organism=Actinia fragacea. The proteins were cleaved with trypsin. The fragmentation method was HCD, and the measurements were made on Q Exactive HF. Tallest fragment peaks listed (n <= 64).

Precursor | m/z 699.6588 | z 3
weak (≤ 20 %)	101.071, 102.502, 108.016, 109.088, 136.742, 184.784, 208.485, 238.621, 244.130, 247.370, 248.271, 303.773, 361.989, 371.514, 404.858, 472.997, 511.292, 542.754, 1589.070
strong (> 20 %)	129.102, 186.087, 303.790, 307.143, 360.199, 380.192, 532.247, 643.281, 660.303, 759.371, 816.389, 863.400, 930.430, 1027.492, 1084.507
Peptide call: GQTGSQGPAGATGPNGVQGDQGR, 90%
Modified residues: none
Calculated mass: 2095.9631 Da
Intensity explained: 53%
Observed mass: 2095.955 Da
Annotation: 101.071: immonium Q | 186.087: b2 | 360.199: y3 | 380.192: y7++ | 532.247: y5 | 542.754: y11++ | 643.281: y6-NH3 | 660.303: y6 | 759.371: y7 | 816.389: y8 | 930.430: y9 | 1027.492: y10 | 1084.507: y11